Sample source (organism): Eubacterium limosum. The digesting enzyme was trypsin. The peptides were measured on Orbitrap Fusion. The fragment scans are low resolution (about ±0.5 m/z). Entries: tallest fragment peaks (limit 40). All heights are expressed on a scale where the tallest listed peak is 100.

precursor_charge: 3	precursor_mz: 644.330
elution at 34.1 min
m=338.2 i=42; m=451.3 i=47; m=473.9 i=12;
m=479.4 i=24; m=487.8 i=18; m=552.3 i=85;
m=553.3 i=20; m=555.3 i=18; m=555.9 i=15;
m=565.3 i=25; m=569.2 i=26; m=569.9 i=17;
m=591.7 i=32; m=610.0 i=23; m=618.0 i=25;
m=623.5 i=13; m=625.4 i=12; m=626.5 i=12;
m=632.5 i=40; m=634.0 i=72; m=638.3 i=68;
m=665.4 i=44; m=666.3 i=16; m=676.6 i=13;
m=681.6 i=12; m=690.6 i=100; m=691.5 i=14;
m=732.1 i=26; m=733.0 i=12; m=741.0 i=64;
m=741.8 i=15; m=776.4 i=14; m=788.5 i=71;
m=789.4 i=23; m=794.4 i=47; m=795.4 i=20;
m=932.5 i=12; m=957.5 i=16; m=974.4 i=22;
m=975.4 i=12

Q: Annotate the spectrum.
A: y2 at 338.2; y3 at 451.3; y7++ at 479.4; b8++ at 487.8; y4 at 552.3; y4 M+1 at 553.3; b9++ at 569.2; b10++ at 634.0; precursor-H2O+++ at 638.3; y5 at 665.4; y5 M+1 at 666.3; b11++ at 690.6; b12++ at 741.0; y6-H2O at 776.4; b7 or b13-H2O++ at 788.5; y6 at 794.4; y6 M+1 at 795.4; y7 at 957.5; b8 at 974.4; b8 M+1 at 975.4

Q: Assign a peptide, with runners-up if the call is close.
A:
1) KGPYLDNWYELTIYR	very strong

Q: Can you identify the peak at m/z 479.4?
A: The ion y7++ accounts for m/z 479.4: the last 7 residues (YELTIYR), charge 2+.

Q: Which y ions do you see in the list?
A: y2, y3, y4, y5, y6 and y7.

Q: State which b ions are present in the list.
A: b8, b9, b10, b11 and b12.

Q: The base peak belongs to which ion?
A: You are looking at b11++ at m/z 690.6, which corresponds to the first 11 residues (KGPYLDNWYEL), charge 2+.